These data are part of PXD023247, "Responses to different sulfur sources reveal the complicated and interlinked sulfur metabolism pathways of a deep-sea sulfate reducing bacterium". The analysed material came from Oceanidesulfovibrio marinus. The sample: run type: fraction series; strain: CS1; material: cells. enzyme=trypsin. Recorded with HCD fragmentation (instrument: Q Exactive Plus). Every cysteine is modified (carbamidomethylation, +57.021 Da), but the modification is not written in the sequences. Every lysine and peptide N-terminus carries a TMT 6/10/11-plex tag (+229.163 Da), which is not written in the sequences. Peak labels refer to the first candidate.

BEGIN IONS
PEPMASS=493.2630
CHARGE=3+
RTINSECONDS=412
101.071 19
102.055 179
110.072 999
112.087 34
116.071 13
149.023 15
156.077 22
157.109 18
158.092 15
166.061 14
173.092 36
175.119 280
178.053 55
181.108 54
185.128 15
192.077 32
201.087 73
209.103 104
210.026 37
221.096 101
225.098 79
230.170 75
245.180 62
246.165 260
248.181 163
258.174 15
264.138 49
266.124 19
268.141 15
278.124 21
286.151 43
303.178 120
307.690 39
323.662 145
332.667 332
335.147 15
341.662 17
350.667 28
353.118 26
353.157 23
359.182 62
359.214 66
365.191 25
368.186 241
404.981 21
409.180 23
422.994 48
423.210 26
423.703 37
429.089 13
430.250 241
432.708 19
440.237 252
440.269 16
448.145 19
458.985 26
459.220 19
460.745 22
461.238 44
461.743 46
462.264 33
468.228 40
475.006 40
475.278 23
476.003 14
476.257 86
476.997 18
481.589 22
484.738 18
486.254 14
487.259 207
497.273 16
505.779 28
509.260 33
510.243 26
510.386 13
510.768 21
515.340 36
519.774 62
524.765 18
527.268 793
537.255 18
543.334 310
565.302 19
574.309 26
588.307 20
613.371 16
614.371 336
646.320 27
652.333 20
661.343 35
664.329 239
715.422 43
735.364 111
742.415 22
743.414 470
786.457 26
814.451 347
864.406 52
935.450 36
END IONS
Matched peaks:
| m/z | ion |
|---|---|
| 175.119 | y1 |
| 303.178 | y2 |
| 440.237 | y3 |
| 527.268 | y4 |
| 264.138 | y4(2+) |
| 664.329 | y5 |
| 332.667 | y5(2+) |
| 735.364 | y6 |
| 368.186 | y6(2+) |
| 864.406 | y7 |
| 432.708 | y7(2+) |
| 935.450 | y8 |
| 468.228 | y8(2+) |
| 524.765 | y9(2+) |
| 359.214 | b1 |
| 430.250 | b2 |
| 543.334 | b3 |
| 614.371 | b4 |
| 743.414 | b5 |
| 814.451 | b6 |
| 476.257 | b7(2+) |
| 519.774 | b8(2+) |
| 588.307 | b9(2+) |
| 652.333 | b10(2+) |
| 157.109 | y1-H2O |
| 158.092 | y1-NH3 |
| 286.151 | y2-NH3 |
| 423.210 | y3-NH3 |
| 509.260 | y4-H2O |
| 510.243 | y4-NH3 |
| 646.320 | y5-H2O |
| 323.662 | y5-H2O(2+) |
| 359.182 | y6-H2O(2+) |
| 423.703 | y7-H2O(2+) |
| 459.220 | y8-H2O(2+) |
| 510.768 | b8-H2O(2+) |
| 515.340 | a3 |
| 715.422 | a5 |
| 786.457 | a6 |
| 487.259 | precursor-H2O(3+) |
| 173.092 | internal AE-CO |
| 181.108 | internal AH-CO |
| 185.128 | internal AI |
| 201.087 | internal AE |
| 209.103 | internal AH |
| 225.098 | internal HS |
| 266.124 | internal HQ |
| 335.147 | internal SHQ-H2O |
| 353.157 | internal SHQ |
| 409.180 | internal AEAH |
| 101.071 | imm Q |
| 102.055 | imm E |
| 110.072 | imm H |
| 112.087 | imm R-NH3 |
| 230.170 | tag ion |
Possible sequences: {"EAIAEAHSHQR": 0.99}
Mods: only the fixed ones; Chemical formula: C59[13C]4H101N20[15N]O20; Theoretical neutral mass: 1476.7636 Da; Cleavages seen: 10 of 10; Species: Oceanidesulfovibrio marinus